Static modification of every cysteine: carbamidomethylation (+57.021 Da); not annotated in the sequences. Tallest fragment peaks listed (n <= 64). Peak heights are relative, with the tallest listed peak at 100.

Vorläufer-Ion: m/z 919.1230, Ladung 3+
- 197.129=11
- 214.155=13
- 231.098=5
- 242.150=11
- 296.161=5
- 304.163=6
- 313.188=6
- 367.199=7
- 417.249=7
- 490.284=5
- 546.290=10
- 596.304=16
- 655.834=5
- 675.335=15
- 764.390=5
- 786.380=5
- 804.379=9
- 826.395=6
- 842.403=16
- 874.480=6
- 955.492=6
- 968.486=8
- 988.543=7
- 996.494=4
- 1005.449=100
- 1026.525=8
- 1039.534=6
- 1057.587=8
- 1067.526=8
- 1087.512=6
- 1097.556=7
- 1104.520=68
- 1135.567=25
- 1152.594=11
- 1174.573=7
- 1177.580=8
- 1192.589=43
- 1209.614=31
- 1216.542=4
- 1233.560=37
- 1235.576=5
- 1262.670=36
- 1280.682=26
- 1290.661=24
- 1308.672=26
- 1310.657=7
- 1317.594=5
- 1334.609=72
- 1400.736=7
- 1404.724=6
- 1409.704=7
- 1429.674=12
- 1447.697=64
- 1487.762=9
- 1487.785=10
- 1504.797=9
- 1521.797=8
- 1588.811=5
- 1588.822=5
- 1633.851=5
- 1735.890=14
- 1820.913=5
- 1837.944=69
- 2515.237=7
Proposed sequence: QLAAVAHSLNM[+15.9949]GVLTEVSNEEELER
Confidence in the match: 0.99
Formula: C115H191N33O43S; Theoretical neutral mass: 2754.3494 Da; Explained intensity: 76%
Matched peaks: y2 304.163 | y3 417.249 | y4 546.290 | y5 675.335 | y6 804.379 | y8 1005.449 | y9 1104.520 | y10 1233.560 | y11 1334.609 | y12 1447.697 | b2 242.150 | b3 313.188 | b11 1152.594 | b12 1209.614 | b13 1308.672 | b18 1837.944 | y10-NH3 1216.542 | y11-NH3 1317.594 | y12-H2O 1429.674 | y21-H2O++ 1177.580 | b3-NH3 296.161 | b4-NH3 367.199 | b9-NH3 874.480 | b11-NH3 1135.567 | b12-NH3 1192.589 | b12-H2O++ 596.304 | b13-H2O 1290.661 | b14-NH3 1404.724 | b15-H2O 1504.797 | b16-H2O 1633.851 | b18-NH3 1820.913 | a2 214.155 | a13 1280.682 | TE internal 231.098

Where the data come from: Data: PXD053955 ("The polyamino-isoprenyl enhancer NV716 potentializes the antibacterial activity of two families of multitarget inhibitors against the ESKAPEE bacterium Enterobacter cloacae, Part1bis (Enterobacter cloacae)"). The sample comes from Enterobacter cloacae. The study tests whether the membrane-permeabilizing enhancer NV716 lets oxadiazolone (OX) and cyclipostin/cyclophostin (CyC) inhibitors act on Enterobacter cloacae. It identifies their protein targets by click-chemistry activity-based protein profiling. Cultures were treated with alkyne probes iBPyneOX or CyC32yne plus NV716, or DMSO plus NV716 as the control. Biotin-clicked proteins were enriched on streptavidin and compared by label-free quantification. Experimental condition: strain: ATCC 23355; material: cell lysate; extract: streptavidin enrichment of click-labelled proteins. The peptides come from proteins digested with trypsin. Run on Q Exactive Plus. Where isotope peaks gave a fragment's charge, it was converted to its singly charged m/z.